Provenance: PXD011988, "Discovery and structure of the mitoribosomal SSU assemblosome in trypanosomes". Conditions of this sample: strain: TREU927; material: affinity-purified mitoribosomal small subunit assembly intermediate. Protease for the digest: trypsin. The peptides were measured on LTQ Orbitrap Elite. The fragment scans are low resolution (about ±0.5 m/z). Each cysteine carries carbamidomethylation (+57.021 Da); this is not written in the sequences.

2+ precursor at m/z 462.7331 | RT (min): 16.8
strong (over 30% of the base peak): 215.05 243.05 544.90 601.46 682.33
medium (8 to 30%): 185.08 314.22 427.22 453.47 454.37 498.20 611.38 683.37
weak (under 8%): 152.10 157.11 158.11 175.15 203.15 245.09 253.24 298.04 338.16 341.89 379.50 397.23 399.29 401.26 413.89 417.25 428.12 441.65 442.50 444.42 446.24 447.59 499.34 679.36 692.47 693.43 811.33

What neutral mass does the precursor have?
Using (m/z − 1.00728) × 2, the mass is 923.452 Da.

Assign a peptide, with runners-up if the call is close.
{"LEAICYR": 0.99}

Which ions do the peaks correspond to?
682.33	y5
243.05	b2
215.05	a2
498.20	y3
453.47	p-H2O++
683.37	y5 iso1
611.38	y4
314.22	b3
427.22	b4
157.11	y1-H2O
399.29	a4
499.34	y3 iso1
811.33	y6
175.15	y1
338.16	y2

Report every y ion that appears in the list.
y1, y2, y3, y4, y5 and y6.

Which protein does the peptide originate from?
G domain-containing protein (Tb11.03.0660, Q387K3), residues 347 to 353; number of other genes with the same peptide: 1.

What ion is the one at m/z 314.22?
The ion b3 gives the peak at m/z 314.22; it corresponds to the first 3 residues (LEA), charge 1+.

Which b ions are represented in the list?
b2, b3 and b4.